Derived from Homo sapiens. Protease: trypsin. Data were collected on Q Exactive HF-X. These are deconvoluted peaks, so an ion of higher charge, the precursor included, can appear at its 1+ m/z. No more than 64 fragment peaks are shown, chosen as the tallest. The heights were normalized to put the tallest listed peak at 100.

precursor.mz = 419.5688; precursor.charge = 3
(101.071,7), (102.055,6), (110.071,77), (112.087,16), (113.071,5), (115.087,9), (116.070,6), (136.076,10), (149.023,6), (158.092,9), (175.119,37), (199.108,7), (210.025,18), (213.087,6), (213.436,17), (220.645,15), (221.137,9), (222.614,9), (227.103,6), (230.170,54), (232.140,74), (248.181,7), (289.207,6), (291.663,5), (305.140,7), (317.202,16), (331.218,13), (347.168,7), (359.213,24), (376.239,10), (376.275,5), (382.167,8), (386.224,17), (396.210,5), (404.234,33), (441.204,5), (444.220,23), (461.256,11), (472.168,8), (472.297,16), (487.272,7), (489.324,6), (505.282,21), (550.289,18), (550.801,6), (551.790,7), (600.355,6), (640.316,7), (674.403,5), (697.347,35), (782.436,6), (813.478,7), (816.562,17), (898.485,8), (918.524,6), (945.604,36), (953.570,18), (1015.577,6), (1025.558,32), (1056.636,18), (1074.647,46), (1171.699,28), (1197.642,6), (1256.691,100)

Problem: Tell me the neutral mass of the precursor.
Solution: Neutral mass = 3 × (m/z − 1.00728) = 1255.685 Da.

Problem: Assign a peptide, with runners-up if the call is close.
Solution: [+229.1629]-ELQGRPDGR
Match confidence: firm

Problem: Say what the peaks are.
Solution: 101.071 [imm Q], 102.055 [imm E], 112.087 [imm R-NH3], 158.092 [y1-NH3+], 175.119 [y1+], 222.614 [y4++], 230.170 [whole tag], 232.140 [y2+], 331.218 [a1+], 347.168 [y3+], 359.213 [b1+], 444.220 [y4+], 472.297 [b2+], 600.355 [b3+], 640.316 [y6-NH3+], 813.478 [b5+], 898.485 [y8+], 1025.558 [b7+], 1256.691 [prec+]

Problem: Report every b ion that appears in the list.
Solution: b1, b2, b3, b5 and b7.

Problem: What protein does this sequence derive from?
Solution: Uncharacterized protein C15orf62, mitochondrial (C15orf62, A8K5M9), residues 54 to 62.

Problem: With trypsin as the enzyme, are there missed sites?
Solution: No missed sites.